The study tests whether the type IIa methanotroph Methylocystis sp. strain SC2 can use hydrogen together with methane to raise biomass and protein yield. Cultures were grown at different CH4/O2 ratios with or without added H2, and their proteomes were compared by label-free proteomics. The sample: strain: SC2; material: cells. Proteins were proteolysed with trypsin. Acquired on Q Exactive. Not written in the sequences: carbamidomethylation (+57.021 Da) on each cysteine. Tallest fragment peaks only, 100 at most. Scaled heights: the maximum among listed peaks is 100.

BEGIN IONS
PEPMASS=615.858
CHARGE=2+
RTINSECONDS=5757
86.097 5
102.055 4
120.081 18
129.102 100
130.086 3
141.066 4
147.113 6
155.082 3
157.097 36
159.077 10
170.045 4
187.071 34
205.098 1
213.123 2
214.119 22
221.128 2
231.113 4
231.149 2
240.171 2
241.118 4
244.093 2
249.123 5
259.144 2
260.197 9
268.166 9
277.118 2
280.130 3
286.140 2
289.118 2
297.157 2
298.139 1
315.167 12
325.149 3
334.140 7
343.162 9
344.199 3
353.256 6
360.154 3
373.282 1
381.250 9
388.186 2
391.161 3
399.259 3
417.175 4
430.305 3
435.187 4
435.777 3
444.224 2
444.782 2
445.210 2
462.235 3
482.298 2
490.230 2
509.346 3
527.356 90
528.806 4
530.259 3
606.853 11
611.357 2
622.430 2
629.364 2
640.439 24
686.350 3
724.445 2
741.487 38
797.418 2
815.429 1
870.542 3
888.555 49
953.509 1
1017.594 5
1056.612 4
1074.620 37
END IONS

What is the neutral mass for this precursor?
Evaluating 2 × (m/z − 1.00728) gives 1229.701 Da.

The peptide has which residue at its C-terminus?
Lysine, i.e. K.

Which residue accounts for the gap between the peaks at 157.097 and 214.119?
Delta = 57.022; match: glycine (G) (residue mass 57.021).

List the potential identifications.
GVGEFTLPGLLK
Confidence: firm

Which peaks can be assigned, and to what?
86.097 Imm-L/I, 102.055 Imm-E, 120.081 Imm-F, 129.102 a2, 130.086 y1-NH3, 147.113 y1, 155.082 PG internal, 157.097 b2, 159.077 GE-CO internal, 187.071 GE internal, 214.119 b3, 221.128 FT-CO internal, 231.113 FT-H2O internal, 249.123 FT internal, 260.197 y2, 268.166 LPG internal, 277.118 EF internal, 286.140 VGE internal, 315.167 a4, 325.149 b4-H2O, 334.140 GEF internal, 343.162 b4, 373.282 y3, 381.250 LPGL internal, 430.305 y4, 435.187 GEFT internal, 435.777 y8-H2O^2+, 444.782 y8^2+, 462.235 a5, 490.230 b5, 527.356 y5, 528.806 y10-H2O^2+, 606.853 parent-H2O^2+, 640.439 y6, 686.350 b7-H2O, 741.487 y7, 870.542 y8-H2O, 888.555 y8, 953.509 b10-H2O, 1017.594 y9, 1056.612 y10-H2O, 1074.620 y10

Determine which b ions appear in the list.
b2, b3, b4 and b5.